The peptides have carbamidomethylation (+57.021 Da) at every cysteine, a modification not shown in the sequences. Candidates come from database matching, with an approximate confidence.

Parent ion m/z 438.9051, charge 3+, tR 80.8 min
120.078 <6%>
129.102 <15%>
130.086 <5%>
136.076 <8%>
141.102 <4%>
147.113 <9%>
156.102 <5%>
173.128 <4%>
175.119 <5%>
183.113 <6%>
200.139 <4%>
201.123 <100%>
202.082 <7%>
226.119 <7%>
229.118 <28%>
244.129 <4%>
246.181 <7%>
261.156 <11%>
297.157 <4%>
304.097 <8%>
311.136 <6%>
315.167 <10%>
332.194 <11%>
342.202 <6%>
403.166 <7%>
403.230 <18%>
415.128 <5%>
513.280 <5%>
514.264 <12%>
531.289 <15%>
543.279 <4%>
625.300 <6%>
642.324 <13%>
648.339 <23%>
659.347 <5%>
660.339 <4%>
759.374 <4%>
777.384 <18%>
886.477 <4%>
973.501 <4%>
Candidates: {"DILSNLQQAANK": 0.99}
Modified residues: none; Observed mass: 1313.693 Da
Peak annotations:
y1-H2O 129.102
y1-NH3 130.086
y1 147.113
a2 201.123
int(SN) 202.082
b2 229.118
y2-NH3 244.129
y2 261.156
y3-NH3 315.167
y3 332.194
b3 342.202
y4 403.230
y5-NH3 514.264
y5 531.289
b5 543.279
y6-NH3 642.324
y6 659.347
y8 886.477
y9 973.501

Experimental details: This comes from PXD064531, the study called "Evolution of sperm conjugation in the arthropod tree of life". Conditions of this sample: organism: Cuerna striata; material: spermatostyles (pooled from several males); extract: SDS-PAGE gel slice, in-gel tryptic digest; fraction: gel slice 4. Cleavage enzyme: trypsin. Recorded on Orbitrap Fusion Lumos.